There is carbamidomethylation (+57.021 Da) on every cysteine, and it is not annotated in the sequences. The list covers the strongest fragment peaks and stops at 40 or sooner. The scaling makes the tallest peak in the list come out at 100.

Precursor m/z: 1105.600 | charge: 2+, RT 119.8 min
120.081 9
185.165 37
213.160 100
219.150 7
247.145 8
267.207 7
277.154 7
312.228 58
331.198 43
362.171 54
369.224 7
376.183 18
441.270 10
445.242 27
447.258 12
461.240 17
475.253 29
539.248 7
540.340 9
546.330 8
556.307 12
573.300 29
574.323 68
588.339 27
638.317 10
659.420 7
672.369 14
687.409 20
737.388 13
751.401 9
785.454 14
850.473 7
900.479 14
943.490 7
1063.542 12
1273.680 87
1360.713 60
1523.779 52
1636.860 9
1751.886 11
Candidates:
1. IVVFDIYSPLYDLVQNPSK [90%]
Mods: none
Intensity explained: 85%
Cleavages seen: 14 of 18
Neutral mass: 2209.185 Da
Peak assignments:
| m/z | ion |
|---|---|
| 120.081 | imm F |
| 185.165 | a2 |
| 213.160 | b2 |
| 219.150 | internal VF-CO |
| 247.145 | internal VF |
| 277.154 | internal IY |
| 312.228 | b3 |
| 331.198 | y3 |
| 362.171 | internal VFD |
| 445.242 | y4 |
| 461.240 | internal VVFD |
| 475.253 | internal VFDI |
| 539.248 | internal FDIY |
| 546.330 | a5 |
| 573.300 | y5 |
| 574.323 | b5 |
| 672.369 | y6 |
| 687.409 | b6 |
| 785.454 | y7 |
| 850.473 | b7 |
| 900.479 | y8 |
| 1063.542 | y9 |
| 1273.680 | y11 |
| 1360.713 | y12 |
| 1523.779 | y13 |
| 1636.860 | y14 |
| 1751.886 | y15 |

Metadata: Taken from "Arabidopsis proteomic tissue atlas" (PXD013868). Sample species: Arabidopsis thaliana. Conditions of this sample: strain: Columbia-0; genotype: wild type. The protein sample was treated with trypsin for digestion. The peptide ions were fragmented by HCD; the mass spectrometer was Q Exactive HF.